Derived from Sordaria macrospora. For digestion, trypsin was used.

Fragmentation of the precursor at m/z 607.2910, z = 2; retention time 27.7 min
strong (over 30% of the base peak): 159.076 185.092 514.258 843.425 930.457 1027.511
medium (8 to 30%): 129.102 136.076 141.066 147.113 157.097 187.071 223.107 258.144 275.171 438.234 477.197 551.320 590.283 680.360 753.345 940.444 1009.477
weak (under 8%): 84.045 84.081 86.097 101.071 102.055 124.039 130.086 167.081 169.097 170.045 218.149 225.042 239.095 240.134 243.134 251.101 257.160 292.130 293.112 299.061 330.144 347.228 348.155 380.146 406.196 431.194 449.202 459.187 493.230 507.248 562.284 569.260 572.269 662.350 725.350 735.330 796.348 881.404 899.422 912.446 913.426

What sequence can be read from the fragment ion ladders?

For the precursor at m/z 607.2910 in charge state 2+, the neutral mass is 1212.567 Da.

In the y series, reading runs from the C-terminus and begins at water plus a proton (19.018):
y1 147.113: +128.095 = K
y2 275.171: +128.058 = Q
y3 438.234: +163.063 = Y
y4 551.320: +113.086 = L/I
y5 680.360: +129.040 = E
y6 843.425: +163.065 = Y
y7 930.457: +87.032 = S
y8 1027.511: +97.054 = P
Whole peptide (MH+) minus the last y ion: 186.06 = maybe W, or A + D, or E + G; order not shown

Combined: (186.06 Da)PSYELYQK. These steps give only the mass of each gap. Each L may be isoleucine.

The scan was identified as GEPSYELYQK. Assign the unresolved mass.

The gap of 186.06 is GE, calculated 186.064.
Total: 1212.566 Da calculated, 1212.567 Da from the precursor.

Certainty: 0.99
Peak annotations: 514.258 is y8²⁺ | 930.457 is y7 | 843.425 is y6 | 159.076 is a2 | 1027.511 is y8 | 185.092 is PS internal | 187.071 is b2 | 157.097 is PS-CO internal | 680.360 is y5 | 551.320 is y4 | 147.113 is y1 | 438.234 is y3 | 136.076 is imm(Y) | 129.102 is y1-H2O | 477.197 is EPSY internal | 590.283 is PSYEL internal | 258.144 is y2-NH3 | 275.171 is y2 | 223.107 is SY-CO internal | 753.345 is PSYELY internal | 292.130 is YQ internal | 130.086 is y1-NH3 | 84.081 is imm(K-NH3) | 257.160 is y2-H2O | 406.196 is YEL internal | 330.144 is PSY-H2O internal | 102.055 is imm(E) | 84.045 is imm(E-H2O) | 493.230 is SYEL internal | 912.446 is y7-H2O | 293.112 is YE internal | 101.071 is imm(Q) | 380.146 is SYE internal | 167.081 is PS-H2O internal | 86.097 is imm(L/I) | 348.155 is PSY internal | 662.350 is y5-H2O | 913.426 is y7-NH3 | 251.101 is SY internal | 569.260 is YELY internal | 243.134 is EL internal